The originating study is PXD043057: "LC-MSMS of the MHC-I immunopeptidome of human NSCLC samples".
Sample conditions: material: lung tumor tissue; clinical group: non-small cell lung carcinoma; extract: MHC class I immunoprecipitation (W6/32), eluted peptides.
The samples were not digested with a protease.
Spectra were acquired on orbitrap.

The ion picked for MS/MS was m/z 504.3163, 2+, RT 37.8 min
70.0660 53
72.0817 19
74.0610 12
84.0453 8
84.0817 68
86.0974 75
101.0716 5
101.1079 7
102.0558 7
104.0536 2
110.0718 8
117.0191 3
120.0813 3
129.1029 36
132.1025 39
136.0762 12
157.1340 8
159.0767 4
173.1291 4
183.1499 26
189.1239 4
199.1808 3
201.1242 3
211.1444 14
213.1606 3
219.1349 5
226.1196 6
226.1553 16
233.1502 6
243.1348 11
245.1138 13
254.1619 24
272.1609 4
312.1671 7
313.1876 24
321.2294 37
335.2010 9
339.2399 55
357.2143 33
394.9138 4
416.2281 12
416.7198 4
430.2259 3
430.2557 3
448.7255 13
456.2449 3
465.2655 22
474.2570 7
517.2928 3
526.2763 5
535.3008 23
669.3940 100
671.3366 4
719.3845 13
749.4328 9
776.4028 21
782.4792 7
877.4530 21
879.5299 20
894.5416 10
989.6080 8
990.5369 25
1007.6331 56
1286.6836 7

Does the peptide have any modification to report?
Modifications to report: none.

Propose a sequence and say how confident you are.
KPIPSKPQL - very high

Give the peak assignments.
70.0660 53 imm. P
72.0817 19 n/a
74.0610 12 n/a
84.0453 8 imm. Q-NH3
84.0817 68 imm. K-NH3
86.0974 75 imm. L/I
101.0716 5 imm. Q
101.1079 7 a1
102.0558 7 n/a
104.0536 2 n/a
110.0718 8 n/a
117.0191 3 n/a
120.0813 3 n/a
129.1029 36 n/a
132.1025 39 y1
136.0762 12 n/a
157.1340 8 n/a
159.0767 4 n/a
173.1291 4 n/a
183.1499 26 int. PI-CO
189.1239 4 n/a
199.1808 3 n/a
201.1242 3 n/a
211.1444 14 int. PI
213.1606 3 n/a
219.1349 5 n/a
226.1196 6 int. PQ
226.1553 16 b2
233.1502 6 n/a
243.1348 11 y2-NH3
245.1138 13 n/a
254.1619 24 n/a
272.1609 4 n/a
312.1671 7 n/a
313.1876 24 int. PSK
321.2294 37 b3-H2O
335.2010 9 y6^2
339.2399 55 b3
357.2143 33 y3
394.9138 4 n/a
416.2281 12 n/a
416.7198 4 n/a
430.2259 3 n/a
430.2557 3 b8-NH3^2
448.7255 13 n/a
456.2449 3 n/a
465.2655 22 n/a
474.2570 7 n/a
517.2928 3 n/a
526.2763 5 n/a
535.3008 23 n/a
669.3940 100 y6
671.3366 4 n/a
719.3845 13 n/a
749.4328 9 n/a
776.4028 21 n/a
782.4792 7 y7
877.4530 21 n/a
879.5299 20 y8
894.5416 10 n/a
989.6080 8 n/a
990.5369 25 n/a
1007.6331 56 prec
1286.6836 7 n/a
Probably co-isolated: RPPPSPSGTL, 2+, precursor 504.78. Ions: y2 233.1502, b2 254.1619, y5 474.2570, b5 535.3008, b7 719.3845, b8 776.4028, b9 877.4530